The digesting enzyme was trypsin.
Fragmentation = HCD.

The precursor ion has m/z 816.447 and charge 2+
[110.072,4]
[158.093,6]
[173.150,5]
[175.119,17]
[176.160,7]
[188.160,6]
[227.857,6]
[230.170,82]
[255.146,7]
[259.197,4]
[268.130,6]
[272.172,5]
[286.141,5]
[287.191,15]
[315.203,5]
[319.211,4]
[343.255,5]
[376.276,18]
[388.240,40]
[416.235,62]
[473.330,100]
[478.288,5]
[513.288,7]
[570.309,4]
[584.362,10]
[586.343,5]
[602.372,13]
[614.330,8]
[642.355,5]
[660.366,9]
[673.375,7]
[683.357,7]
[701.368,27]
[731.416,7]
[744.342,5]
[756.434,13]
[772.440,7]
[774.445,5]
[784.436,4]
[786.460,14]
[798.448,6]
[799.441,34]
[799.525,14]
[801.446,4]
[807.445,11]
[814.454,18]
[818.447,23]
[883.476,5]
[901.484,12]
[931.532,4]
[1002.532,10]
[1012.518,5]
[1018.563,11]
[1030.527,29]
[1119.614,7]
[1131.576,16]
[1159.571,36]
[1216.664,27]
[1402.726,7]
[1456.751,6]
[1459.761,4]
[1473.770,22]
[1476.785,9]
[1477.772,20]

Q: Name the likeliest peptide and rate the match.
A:
* (tmt)-GEPTSLSEEPK(tmt) (confident)

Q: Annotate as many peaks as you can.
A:
- intact tag, 230.170
- a1, 259.197
- internal-PTS-H2O, 268.130
- internal-PTS, 286.141
- b1, 287.191
- y1, 376.276
- a2, 388.240
- b2, 416.235
- y2, 473.330
- b3, 513.288
- y3-H2O, 584.362
- a4, 586.343
- y3, 602.372
- b4, 614.330
- a5, 673.375
- b5-H2O, 683.357
- b5, 701.368
- y4, 731.416
- a6, 786.460
- precursor-H2O++, 807.445
- b6, 814.454
- y5, 818.447
- b7-H2O, 883.476
- b7, 901.484
- y6, 931.532
- a8, 1002.532
- b8-H2O, 1012.518
- y7, 1018.563
- b8, 1030.527
- y8, 1119.614
- a9, 1131.576
- b9, 1159.571
- y9, 1216.664